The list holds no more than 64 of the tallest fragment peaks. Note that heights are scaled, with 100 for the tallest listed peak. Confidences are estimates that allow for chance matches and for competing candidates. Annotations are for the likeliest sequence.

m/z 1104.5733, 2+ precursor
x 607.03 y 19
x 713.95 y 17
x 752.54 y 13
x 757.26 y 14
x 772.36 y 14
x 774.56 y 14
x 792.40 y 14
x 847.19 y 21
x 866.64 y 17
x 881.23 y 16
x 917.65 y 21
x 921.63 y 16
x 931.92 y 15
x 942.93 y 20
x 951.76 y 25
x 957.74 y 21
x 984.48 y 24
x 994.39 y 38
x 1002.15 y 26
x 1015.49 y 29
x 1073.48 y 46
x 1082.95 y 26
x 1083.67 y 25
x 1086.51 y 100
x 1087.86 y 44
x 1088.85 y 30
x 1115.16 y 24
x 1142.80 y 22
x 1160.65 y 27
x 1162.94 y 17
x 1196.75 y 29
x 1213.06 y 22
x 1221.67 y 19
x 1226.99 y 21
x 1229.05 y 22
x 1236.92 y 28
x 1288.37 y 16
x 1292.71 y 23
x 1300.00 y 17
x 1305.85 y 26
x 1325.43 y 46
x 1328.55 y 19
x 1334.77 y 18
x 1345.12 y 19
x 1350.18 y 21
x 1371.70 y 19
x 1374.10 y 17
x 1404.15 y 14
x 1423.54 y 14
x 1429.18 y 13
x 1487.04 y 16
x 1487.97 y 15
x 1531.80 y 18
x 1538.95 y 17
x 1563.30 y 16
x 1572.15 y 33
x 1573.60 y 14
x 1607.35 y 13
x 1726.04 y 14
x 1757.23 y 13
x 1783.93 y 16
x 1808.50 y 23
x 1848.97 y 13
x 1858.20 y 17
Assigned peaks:
ion	m/z
y9	1083.67
y10	1196.75
y11	1325.43
b9-18	994.39
Leading candidate: STAISLFYELSENDLNFIK[Label:2H(4)] (0.40)

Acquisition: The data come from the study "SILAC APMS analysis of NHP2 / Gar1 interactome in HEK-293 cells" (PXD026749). The sample originates from Homo sapiens. Conditions of this sample: strain: HEK293 Flp-In T-REx; material: GFP-Trap immunoprecipitate from whole-cell extract; treatment: doxycycline induction of GFP-tagged bait; time: 3 h induction; extract: SDS-PAGE gel slices, in-gel trypsin digest; mixed silac conditions: parental control cells (light), GFP-NHP2 (medium), GFP-GAR1 (heavy). Protein digestion was performed with trypsin. Analysis was carried out on LTQ Orbitrap Elite. The fragment scans are low resolution (about ±0.5 m/z).